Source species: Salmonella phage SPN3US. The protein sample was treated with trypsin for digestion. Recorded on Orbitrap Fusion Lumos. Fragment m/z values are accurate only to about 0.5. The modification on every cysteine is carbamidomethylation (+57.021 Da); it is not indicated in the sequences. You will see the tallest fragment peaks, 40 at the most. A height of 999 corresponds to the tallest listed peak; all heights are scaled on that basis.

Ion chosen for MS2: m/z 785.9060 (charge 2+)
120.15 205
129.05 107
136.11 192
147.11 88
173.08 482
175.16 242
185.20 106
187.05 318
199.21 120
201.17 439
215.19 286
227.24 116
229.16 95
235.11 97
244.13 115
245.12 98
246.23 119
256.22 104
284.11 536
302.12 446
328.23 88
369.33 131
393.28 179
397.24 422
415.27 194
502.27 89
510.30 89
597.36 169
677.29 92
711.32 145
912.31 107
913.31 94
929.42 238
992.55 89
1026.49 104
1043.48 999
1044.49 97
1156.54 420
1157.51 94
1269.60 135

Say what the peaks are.
mz,ion
175.16,y1 +R
246.23,y2 +A
393.28,y3 +F
597.36,y5 +GF
711.32,y6 +N
929.42,y7 +W(diox)
1043.48,y8 +N
1156.54,y9 +I
1269.60,y10 +L
201.17,b2 +SL
302.12,b3 +T
415.27,b4 +L
229.16,y2-17
912.31,y7-17
1026.49,y8-17
284.11,b3-18
397.24,b4-18
510.30,b5-18
173.08,a2
120.15,immonium F
1044.49,y8 isotope
1157.51,y9 isotope

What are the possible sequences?
1. SLTLINW(diox)NGFFAR 0.90

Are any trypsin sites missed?
Missed cleavages: none.